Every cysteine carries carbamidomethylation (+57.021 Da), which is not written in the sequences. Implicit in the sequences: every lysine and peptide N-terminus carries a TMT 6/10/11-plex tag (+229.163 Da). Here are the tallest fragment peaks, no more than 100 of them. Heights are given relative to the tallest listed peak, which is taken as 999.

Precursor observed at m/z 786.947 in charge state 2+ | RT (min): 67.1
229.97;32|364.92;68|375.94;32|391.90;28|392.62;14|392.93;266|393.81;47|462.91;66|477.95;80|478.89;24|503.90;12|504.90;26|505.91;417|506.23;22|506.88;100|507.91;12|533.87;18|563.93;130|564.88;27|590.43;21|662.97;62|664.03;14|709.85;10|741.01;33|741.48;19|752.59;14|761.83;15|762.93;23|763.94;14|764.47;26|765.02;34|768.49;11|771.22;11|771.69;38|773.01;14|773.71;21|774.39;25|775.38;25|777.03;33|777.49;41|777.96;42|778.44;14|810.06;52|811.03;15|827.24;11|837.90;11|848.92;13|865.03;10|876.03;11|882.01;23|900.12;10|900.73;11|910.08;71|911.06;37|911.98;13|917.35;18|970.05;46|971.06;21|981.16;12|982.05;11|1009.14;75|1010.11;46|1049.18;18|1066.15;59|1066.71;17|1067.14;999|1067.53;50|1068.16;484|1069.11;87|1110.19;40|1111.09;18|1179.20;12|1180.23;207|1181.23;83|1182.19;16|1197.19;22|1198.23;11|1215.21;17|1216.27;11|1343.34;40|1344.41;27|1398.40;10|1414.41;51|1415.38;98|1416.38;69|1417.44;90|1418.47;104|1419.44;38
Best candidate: YLPCFVTSK (confidence 99%)
Chemical formula: C68[13C]8H119N13[15N]2O18S
Calculated monoisotopic mass: 1571.8787 Da
Share of listed intensity explained: 58%
Bond coverage: 8 of 8
Source protein: Metalloproteinase inhibitor 3 (TIMP3, P35625)
Species: Homo sapiens
Measured neutral mass: 1571.879 Da
Residues whose order the peaks leave open: none
Peak identities:
- a1, 364.92
- y1, 375.94
- b1, 392.93
- b1 iso1, 393.81
- y2, 462.91
- a2, 477.95
- b2, 505.91
- y3, 563.93
- y3 iso1, 564.88
- y8++, 590.43
- y4, 662.97
- y4 iso1, 664.03
- b4, 762.93
- b4 iso1, 763.94
- y5, 810.06
- y5 iso1, 811.03
- b5, 910.08
- b5 iso1, 911.06
- y6, 970.05
- y6 iso1, 971.06
- b6, 1009.14
- b6 iso1, 1010.11
- y7, 1067.14
- b7, 1110.19
- b7 iso1, 1111.09
- y8, 1180.23
- y8 iso1, 1181.23
- b8, 1197.19
- b8 iso1, 1198.23

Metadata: The sample derives from Homo sapiens. Sample details: material: lens capsule; fraction: 40% acetonitrile elution step. The proteins had been digested by trypsin. The fragmentation method was CID, and the measurements were made on Orbitrap Fusion. Fragment masses are of low resolution, good to about 0.5 m/z.